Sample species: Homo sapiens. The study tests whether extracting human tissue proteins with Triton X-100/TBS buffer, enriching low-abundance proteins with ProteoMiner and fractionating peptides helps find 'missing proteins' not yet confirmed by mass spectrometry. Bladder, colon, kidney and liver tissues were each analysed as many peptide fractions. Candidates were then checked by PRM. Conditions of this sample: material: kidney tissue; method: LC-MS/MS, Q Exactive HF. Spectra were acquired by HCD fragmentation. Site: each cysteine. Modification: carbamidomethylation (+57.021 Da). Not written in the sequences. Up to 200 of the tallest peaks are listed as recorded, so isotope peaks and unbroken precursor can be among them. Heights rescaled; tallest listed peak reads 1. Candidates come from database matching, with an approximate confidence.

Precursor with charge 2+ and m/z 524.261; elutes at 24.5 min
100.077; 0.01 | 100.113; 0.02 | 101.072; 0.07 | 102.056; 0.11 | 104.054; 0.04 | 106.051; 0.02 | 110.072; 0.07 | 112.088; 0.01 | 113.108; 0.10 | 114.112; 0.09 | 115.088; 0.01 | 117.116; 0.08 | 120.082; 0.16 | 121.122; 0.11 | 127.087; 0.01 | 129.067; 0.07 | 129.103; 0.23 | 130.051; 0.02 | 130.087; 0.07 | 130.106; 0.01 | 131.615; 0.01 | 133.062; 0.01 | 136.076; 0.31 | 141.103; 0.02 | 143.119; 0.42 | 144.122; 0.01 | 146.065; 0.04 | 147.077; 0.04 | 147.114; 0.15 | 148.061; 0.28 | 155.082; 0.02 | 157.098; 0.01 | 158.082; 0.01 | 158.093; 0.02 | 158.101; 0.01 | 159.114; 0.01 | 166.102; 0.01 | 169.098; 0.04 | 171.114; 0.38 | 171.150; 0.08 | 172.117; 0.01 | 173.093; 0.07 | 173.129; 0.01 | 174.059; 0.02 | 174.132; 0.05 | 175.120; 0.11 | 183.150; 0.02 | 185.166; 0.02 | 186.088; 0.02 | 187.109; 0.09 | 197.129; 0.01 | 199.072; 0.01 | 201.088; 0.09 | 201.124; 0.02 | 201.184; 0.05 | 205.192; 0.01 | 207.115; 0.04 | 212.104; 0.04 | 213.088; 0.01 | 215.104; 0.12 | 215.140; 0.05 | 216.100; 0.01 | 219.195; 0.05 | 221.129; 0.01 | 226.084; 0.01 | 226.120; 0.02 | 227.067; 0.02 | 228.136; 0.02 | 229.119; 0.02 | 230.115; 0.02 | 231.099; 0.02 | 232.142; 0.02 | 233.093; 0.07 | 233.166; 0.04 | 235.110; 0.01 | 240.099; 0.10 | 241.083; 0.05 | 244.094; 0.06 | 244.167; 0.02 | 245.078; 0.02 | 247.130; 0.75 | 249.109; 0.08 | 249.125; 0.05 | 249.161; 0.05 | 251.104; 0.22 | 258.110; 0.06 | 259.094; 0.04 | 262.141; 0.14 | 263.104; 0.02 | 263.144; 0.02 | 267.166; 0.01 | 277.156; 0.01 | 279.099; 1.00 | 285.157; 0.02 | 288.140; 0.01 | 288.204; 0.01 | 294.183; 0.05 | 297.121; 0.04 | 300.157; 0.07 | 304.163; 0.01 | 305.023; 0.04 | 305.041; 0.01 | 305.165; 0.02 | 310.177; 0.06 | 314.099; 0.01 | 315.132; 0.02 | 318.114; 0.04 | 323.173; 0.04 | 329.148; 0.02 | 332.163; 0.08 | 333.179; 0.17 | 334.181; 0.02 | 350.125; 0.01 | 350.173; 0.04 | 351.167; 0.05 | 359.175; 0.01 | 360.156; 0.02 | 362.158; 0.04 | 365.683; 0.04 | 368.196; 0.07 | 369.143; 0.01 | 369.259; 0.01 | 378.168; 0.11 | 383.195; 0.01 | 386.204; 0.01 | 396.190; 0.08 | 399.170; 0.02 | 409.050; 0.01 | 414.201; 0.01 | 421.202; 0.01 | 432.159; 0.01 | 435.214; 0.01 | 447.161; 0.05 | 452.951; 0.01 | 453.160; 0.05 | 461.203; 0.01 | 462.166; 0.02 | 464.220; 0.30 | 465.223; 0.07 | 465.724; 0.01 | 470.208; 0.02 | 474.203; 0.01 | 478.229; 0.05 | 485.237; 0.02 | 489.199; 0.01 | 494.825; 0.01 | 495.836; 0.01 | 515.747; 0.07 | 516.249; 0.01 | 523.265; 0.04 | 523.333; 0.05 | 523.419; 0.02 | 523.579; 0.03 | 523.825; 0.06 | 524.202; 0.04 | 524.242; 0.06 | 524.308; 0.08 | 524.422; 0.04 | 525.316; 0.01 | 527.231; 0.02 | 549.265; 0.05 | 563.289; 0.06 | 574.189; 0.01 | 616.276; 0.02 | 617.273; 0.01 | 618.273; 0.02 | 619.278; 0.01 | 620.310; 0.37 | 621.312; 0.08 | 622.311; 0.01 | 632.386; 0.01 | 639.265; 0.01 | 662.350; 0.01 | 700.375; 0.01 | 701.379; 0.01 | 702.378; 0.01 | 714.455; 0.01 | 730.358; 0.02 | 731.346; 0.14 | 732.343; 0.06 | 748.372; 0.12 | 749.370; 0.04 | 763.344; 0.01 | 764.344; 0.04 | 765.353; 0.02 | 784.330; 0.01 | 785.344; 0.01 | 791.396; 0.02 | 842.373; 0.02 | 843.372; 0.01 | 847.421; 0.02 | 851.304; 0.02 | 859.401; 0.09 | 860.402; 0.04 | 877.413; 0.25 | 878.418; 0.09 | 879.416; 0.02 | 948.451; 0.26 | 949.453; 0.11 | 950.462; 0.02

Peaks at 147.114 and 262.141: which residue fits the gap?
Gap of 115.027 observed, consistent with residue mass 115.027 for aspartate (D).

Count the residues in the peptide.
It has 10 residues.

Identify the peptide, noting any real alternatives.
1. VAEQGVMADK, 0.99

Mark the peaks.
101.072	imm Q
102.056	imm E
104.054	imm M
129.103	y1-H2O
130.087	y1-NH3
130.106	y1-H2O 13C
143.119	a2
144.122	a2 13C
147.114	y1
171.114	b2
172.117	b2 13C
262.141	y2
263.144	y2 13C
285.157	int. QGV
288.140	int. GVM
297.121	int. EQG-H2O
300.157	b3
315.132	int. EQG
318.114	int. MAD
329.148	int. AEQ
333.179	y3
334.181	y3 13C
359.175	int. GVMA
365.683	y7-H2O++
414.201	int. EQGV
464.220	y4
465.223	y4 13C
485.237	b5
515.747	precursor-NH3++
516.249	precursor-NH3++ 13C
563.289	y5
620.310	y6
621.312	y6 13C
622.311	y6 13C2
730.358	y7-H2O
731.346	y7-NH3
732.343	y7-NH3 13C
748.372	y7
749.370	y7 13C
859.401	y8-H2O
860.402	y8-H2O 13C
877.413	y8
878.418	y8 13C
879.416	y8 13C2
948.451	y9
949.453	y9 13C
950.462	y9 13C2

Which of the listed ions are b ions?
b2, b3 and b5.

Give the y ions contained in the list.
y1, y2, y3, y4, y5, y6, y7, y8 and y9.

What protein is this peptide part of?
SH3 domain-binding protein 5-like (SH3BP5L, Q7L8J4), residues 153 to 162.